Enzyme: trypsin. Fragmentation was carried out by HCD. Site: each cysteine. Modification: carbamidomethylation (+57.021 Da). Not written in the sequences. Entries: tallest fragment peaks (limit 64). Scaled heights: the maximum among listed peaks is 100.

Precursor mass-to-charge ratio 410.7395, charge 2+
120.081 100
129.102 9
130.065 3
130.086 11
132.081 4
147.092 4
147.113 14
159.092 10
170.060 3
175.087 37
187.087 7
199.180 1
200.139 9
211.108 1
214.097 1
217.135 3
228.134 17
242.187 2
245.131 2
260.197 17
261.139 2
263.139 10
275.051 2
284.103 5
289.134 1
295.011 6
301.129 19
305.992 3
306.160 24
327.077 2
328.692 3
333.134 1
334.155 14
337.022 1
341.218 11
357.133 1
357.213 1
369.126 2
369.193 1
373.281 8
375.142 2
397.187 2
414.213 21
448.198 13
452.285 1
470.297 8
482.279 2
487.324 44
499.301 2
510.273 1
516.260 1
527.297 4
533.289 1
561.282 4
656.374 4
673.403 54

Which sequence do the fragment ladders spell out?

Neutral mass 819.464 Da (precursor m/z 410.7395, 2+).

y ladder from the C-terminus, baseline water + proton = 19.018:
y1 147.113: +128.095 = K
y2 260.197: +113.084 = L/I
y3 373.281: +113.084 = L/I
y4 487.324: +114.043 = N
y5 673.403: +186.079 = W
How far from the last y ion to MH+? 147.07 = F

Reading the b ions from the N-terminus, with a proton (1.007) as the start:
b2 334.155: +333.148 = a gap (could be F + W, in either order)
b3 448.198: +114.043 = N
b4 561.282: +113.084 = L/I
Last b -> MH+ - H2O (whole peptide): 241.18 = a gap (could be K + L/I, in either order)

The matching peptide is FWNLIK; 819.464 Da is its calculated mass. Telling L from I takes more than these masses.

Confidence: 99%
Peak assignments: 120.081: imm F | 673.403: y5 | 487.324: y4 | 306.160: a2 | 414.213: internal WNL | 301.129: internal WN | 228.134: internal NL | 260.197: y2 | 147.113: y1 | 334.155: b2 | 448.198: b3 | 341.218: internal NLI | 130.086: y1-NH3 | 159.092: imm W | 129.102: y1-H2O | 200.139: internal NL-CO | 373.281: y3 | 470.297: y4-NH3 | 656.374: y5-NH3 | 561.282: b4 | 527.297: internal WNLI | 328.692: y5-NH3^2+ | 242.187: y2-H2O | 533.289: a4